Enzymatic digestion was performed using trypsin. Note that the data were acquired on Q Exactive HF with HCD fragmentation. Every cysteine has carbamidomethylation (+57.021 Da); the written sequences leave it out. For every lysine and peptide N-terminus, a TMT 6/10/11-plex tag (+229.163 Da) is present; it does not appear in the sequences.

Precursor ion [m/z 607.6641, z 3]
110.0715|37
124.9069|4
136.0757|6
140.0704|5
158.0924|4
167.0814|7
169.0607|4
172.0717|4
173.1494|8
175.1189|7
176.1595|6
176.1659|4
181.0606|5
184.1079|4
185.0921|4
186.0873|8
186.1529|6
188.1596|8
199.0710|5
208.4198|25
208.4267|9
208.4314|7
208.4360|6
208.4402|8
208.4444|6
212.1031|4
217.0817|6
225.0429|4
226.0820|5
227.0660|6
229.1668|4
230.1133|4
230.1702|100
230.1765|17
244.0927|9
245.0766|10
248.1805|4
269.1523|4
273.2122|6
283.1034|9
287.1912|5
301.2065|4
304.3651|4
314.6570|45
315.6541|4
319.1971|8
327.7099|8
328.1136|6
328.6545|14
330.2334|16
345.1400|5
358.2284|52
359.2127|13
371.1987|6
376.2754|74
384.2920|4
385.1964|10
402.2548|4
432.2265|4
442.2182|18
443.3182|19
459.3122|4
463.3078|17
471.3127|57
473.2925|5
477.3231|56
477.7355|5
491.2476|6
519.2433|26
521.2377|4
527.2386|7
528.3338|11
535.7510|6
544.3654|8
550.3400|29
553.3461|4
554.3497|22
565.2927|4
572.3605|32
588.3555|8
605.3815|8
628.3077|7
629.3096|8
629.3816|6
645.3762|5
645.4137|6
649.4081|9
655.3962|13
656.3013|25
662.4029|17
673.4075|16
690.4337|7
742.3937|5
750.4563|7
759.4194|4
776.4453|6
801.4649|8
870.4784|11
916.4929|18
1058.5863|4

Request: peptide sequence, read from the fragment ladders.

The 3+ precursor at m/z 607.6641 corresponds to a neutral mass of 1819.970 Da.

y series read C-terminus first; origin at water plus a proton (19.018):
y1 376.2754: +357.2576 = K(+229.16)
y2 477.3231: +101.0477 = T
y3 605.3815: +128.0584 = Q
y4 662.4029: +57.0214 = G
y5 776.4453: +114.0424 = N
Beyond the last y ion, up to the whole peptide (MH+): 1044.53 = an unresolved gap

b series from the N-terminal end, starting value H+ (1.007):
b1 287.1912: +286.1839 = G with the terminal +229.16
b2 358.2284: +71.0372 = A
b3 471.3127: +113.0843 = L/I
b4 572.3605: +101.0478 = T
b5 673.4075: +101.0470 = T
b6 801.4649: +128.0574 = Q
b7 916.4929: +115.0280 = D

Joining the ladders at b 916.4929 and y 776.4453: 129.05 = E

The matched peptide is GALTTQDENGQTK, calculated mass 1819.968 Da. The mass differences alone cannot distinguish L from I.

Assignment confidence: firm
Ions assigned:
230.1702  cleaved tag
376.2754  y1
471.3127  b3
477.3231  y2
358.2284  b2
572.3605  b4
554.3497  b4-H2O
443.3182  a3
916.4929  b7
662.4029  y4
673.4075  b5
330.2334  a2
655.3962  b5-H2O
544.3654  a4
588.3555  y3-NH3
605.3815  y3
801.4649  b6
645.4137  a5
776.4453  y5
345.1400  int TQD
645.3762  y4-NH3
287.1912  b1
459.3122  y2-H2O
759.4194  y5-NH3
Likely interfering peptide: ECHLNADTVSSK, charge 3, m/z 606.99; its peaks: y2 463.3078, b2 519.2433, y3 550.3400, y4 649.4081, b3 656.3013, y5 750.4563